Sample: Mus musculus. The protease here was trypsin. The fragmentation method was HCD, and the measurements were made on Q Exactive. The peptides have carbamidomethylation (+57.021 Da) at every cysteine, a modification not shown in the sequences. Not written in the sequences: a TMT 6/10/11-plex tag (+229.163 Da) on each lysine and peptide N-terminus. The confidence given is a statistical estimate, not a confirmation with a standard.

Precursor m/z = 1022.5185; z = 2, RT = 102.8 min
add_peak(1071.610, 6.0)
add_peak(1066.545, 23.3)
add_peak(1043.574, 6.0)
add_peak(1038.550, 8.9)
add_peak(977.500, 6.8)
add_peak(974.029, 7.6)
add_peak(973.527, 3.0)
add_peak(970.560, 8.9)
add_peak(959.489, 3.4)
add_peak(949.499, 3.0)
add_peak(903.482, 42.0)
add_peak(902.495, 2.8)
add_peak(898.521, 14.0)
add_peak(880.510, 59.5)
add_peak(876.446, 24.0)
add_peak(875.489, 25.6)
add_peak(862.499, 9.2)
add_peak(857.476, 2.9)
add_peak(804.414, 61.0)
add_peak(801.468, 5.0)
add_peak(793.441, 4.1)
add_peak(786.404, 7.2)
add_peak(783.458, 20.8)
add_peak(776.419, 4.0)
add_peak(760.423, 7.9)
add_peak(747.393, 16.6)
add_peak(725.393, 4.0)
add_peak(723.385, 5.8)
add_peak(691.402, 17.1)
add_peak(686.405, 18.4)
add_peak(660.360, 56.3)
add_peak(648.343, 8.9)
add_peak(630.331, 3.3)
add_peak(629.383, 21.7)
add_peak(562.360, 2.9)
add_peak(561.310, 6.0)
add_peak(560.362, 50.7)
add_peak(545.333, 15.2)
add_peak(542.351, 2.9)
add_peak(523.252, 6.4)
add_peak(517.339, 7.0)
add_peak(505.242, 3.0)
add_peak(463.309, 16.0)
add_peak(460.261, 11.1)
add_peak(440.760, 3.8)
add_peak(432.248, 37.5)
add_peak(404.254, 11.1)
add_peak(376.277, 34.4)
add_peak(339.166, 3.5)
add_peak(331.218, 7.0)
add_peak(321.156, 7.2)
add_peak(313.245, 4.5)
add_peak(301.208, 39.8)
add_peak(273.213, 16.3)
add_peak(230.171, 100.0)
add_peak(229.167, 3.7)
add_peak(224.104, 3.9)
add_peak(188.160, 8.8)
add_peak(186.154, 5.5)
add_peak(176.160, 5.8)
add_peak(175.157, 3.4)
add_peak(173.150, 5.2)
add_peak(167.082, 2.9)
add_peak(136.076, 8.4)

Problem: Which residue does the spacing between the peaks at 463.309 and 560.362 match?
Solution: Observed difference: 97.053. Matching residue: proline (P). Residue mass: 97.053.

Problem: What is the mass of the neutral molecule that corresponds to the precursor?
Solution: Using (m/z − 1.00728) × 2, the mass is 2043.022 Da.

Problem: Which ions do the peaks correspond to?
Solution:
ion	m/z
immonium Y	136.076
intact tag	230.171
a1	273.213
b1	301.208
y1	376.277
a2	404.254
b2	432.248
y7-H3PO4^2	440.760
y2	463.309
a3	517.339
y3-H2O	542.351
b3	545.333
y3	560.362
y4-H3PO4	629.383
b4	660.360
y5-H3PO4	686.405
b5	747.393
a6	776.419
y6-H3PO4	783.458
b6-H2O	786.404
b6	804.414
a7	875.489
y7-H3PO4	880.510
b7	903.482
parent-H3PO4^2	973.527
a8	1038.550
y8-H3PO4	1043.574
b8	1066.545

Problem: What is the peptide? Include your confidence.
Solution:
#1 AMLDSGVYPPGS[Phospho]PSK, probability 99%

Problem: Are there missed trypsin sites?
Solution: Zero missed sites.

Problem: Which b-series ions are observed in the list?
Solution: b1, b2, b3, b4, b5, b6, b7 and b8.

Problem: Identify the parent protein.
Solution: SNARE-associated protein Snapin (Snapin, Q9Z266), residues 122 to 136.